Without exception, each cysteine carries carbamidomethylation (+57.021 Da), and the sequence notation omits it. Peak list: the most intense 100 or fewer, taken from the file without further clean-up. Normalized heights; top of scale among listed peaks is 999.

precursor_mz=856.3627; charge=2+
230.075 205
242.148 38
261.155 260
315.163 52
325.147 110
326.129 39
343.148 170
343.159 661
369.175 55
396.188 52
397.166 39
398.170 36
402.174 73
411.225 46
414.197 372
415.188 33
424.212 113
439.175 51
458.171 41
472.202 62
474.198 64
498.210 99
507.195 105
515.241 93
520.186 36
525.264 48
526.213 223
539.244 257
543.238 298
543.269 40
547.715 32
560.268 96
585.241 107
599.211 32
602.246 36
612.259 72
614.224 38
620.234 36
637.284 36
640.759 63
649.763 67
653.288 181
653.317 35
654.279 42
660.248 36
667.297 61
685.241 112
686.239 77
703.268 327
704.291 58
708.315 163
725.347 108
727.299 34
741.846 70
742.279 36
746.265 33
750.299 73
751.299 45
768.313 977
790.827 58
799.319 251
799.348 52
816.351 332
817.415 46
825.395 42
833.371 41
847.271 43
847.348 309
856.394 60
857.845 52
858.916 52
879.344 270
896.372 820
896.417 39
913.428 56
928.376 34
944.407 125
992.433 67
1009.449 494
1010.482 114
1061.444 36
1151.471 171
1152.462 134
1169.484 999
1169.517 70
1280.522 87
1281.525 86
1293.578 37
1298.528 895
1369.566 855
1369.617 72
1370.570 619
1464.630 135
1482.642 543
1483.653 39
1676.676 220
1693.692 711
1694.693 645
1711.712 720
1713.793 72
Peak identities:
b2 230.08
int(LQ) 242.15
y2 261.16
a3 315.16
b3-H2O 325.15
b3-NH3 326.13
b3 343.16
b4-H2O 396.19
b4-NH3 397.17
b4 414.20
y3 424.21
int(LAEC) 474.20
a5 515.24
b5-NH3 526.21
y4 539.24
b5 543.24
y9++ 585.24
y10-H2O++ 640.76
y10++ 649.76
y5 653.29
b6 703.27
y6-H2O 750.30
y6-H2O isotope 751.30
y6 768.31
b7-NH3 799.32
b7 816.35
precursor-H2O++ 847.35
y7-NH3 879.34
y7 896.37
b8 944.41
y8-NH3 992.43
y8 1009.45
y9-H2O 1151.47
y9 1169.48
y10-H2O 1280.52
y10-H2O isotope 1281.53
y10 1298.53
y11 1369.57
y11 isotope 1370.57
y12-H2O 1464.63
y12 1482.64
y12 isotope 1483.65
precursor 1711.71
ID: DNLAECLQDNDYNK
Conf.: 99%
Elemental formula: C69H106N20O29S | Monoisotopic mass: 1710.7155 Da | Precursor mass error: -2.7 ppm | Matched intensity: 72% | Observed mass: 1710.711 Da

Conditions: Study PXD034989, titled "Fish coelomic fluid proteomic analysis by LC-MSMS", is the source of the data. The enzyme used for digestion was trypsin. Instrument: timsTOF Pro.